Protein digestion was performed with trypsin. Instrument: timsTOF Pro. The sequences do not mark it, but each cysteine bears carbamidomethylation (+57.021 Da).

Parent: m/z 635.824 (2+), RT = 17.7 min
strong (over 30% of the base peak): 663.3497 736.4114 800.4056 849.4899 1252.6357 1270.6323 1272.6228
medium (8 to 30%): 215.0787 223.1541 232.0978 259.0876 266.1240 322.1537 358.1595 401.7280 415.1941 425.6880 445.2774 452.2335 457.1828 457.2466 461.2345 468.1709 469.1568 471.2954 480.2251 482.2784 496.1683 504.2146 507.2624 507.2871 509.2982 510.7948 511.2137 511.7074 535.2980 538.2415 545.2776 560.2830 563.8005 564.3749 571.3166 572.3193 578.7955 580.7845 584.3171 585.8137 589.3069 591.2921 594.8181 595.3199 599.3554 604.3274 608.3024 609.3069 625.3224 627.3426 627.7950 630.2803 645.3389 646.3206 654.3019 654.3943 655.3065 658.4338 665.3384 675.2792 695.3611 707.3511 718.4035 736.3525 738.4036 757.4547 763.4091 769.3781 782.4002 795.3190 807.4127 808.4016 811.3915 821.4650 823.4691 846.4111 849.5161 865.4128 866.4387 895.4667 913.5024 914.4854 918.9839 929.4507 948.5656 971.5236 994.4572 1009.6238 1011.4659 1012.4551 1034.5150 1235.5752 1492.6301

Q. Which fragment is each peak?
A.
y7	800.41
y8-CH4SO	849.49
y6	663.35
y7-CH4SO	736.41
y8++	457.25
b3	358.16
b5	608.30
y9-CH4SO	948.57
b2	259.09
y5-CH4SO	471.30
b8-H2O	846.41
y10++	571.32
b6	736.35
y8	913.50
b7	807.41
y5	535.30
y6-NH3	646.32
b9	1011.47

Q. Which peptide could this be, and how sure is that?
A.
1) EEVIHQAGM[+15.9949]LK: 99%